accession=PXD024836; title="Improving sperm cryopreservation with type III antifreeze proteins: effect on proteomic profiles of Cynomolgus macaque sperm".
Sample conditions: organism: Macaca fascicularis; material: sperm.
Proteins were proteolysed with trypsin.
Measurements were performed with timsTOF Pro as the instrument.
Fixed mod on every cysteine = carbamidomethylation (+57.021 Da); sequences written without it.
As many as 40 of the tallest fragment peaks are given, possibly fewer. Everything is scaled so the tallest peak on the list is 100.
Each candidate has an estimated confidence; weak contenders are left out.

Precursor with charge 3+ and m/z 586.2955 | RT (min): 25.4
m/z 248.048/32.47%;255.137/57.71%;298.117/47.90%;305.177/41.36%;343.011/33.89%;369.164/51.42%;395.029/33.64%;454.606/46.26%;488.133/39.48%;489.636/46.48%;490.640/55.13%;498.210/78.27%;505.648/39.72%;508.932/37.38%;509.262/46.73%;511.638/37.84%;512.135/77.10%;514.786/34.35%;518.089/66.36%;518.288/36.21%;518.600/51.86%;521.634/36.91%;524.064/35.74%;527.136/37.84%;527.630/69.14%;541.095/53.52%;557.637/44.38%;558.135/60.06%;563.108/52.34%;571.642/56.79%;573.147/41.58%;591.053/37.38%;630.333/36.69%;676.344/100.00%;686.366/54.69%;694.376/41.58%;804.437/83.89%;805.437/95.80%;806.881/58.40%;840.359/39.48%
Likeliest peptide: MTHQVDQLKEEISAK
Confidence: 0.80
Other possibilities: none close
Fragment ions: y3 at 305.177; b4 at 498.210; y13³⁺ at 508.932; y13³⁺ iso1 at 509.262; y9-NH3²⁺ at 514.786; y11²⁺ at 630.333; y6 at 676.344; y12²⁺ at 694.376; y7 at 804.437; b7 at 840.359